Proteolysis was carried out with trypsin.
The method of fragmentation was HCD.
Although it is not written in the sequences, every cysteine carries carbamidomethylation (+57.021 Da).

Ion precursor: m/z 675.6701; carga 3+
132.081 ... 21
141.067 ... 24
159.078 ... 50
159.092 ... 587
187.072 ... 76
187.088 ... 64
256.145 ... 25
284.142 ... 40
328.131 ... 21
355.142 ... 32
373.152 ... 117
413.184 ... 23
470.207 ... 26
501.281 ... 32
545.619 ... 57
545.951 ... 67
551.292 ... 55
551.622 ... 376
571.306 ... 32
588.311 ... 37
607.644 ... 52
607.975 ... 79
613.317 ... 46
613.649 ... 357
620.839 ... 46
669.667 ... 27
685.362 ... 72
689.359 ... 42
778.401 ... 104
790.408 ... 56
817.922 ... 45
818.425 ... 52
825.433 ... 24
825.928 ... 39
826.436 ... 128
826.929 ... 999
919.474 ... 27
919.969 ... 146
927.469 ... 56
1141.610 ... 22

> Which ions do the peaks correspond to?
  501.28 y4
  588.31 y5
  689.36 y6
  790.41 y7
  927.47 y8
  1141.61 y10
  571.31 y10^2+
  620.84 y11^2+
  685.36 y12^2+
  778.40 y13^2+
  826.93 y14^2+
  551.62 y14^3+
  919.97 y15^2+
  613.65 y15^3+
  187.07 b2
  373.15 b3
  470.21 b4
  817.92 y14-H2O^2+
  355.14 b3-H2O
  159.08 a2
  669.67 parent-H2O^3+
  256.15 WP-CO internal
  284.14 WP internal
  413.18 EWP internal
  159.09 imm W
  818.43 y14-H2O^2+ M+1

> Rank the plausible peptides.
GEWPWQ[+0.9840]VTLHTTSPTQR
Confidence: high, 99%